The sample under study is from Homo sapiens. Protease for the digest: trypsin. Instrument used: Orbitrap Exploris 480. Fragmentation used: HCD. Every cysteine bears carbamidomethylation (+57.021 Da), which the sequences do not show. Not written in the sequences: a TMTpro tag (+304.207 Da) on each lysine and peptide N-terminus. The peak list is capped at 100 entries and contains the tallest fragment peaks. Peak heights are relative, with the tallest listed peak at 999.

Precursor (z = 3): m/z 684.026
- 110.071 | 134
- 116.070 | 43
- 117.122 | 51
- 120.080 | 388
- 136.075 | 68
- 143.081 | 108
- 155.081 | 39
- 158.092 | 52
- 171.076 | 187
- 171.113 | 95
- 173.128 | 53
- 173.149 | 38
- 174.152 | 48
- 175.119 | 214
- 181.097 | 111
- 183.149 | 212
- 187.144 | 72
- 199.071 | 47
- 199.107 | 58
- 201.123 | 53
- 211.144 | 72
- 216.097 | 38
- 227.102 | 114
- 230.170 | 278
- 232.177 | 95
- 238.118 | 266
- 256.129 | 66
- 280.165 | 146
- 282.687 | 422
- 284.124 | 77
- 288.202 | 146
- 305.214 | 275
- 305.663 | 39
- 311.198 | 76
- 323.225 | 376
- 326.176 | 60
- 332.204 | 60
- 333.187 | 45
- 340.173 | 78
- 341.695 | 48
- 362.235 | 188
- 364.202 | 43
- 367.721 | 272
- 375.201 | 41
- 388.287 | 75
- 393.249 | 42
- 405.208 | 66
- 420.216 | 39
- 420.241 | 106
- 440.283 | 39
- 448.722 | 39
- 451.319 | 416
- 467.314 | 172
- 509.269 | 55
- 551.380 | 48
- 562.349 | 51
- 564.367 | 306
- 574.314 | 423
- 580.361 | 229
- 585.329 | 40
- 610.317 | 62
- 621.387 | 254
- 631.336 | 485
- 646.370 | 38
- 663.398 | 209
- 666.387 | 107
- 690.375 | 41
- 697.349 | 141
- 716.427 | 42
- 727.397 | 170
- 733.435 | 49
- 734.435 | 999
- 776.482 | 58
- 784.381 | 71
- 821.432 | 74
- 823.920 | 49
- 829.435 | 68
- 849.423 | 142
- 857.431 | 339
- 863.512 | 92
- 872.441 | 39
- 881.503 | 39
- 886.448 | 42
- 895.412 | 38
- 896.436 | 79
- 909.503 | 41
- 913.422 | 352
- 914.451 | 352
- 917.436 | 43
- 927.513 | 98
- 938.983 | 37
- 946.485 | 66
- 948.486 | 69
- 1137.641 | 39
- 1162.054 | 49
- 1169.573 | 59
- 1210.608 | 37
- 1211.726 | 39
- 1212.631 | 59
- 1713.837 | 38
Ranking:
1. GM[+15.9949]TSSEPISIM[+15.9949]EK | 0.99
Calculated monoisotopic mass: 2049.0619 Da
Bonds covered: 10 of 12
Protein: Collagen alpha-1(XII) chain (COL12A1, Q99715)
Protein positions: 409-421
Species: Homo sapiens
Measured neutral mass: 2049.056 Da
Residues the ladder does not order: P7-I8, S9-I10
Assigned peaks:
y1	451.319
y2	580.361
y3	727.397
y3++	364.202
y5	927.513
y7	1137.641
b1	362.235
b2	509.269
b3	610.317
b4	697.349
b5	784.381
b6	913.422
y2-H2O	562.349
y3-CH4SO	663.398
y3-CH4SO++	332.204
y4-CH4SO	776.482
y5-CH4SO	863.512
y5-H2O	909.503
b6-CH4SO	849.423
b6-H2O	895.412
whole tag	305.214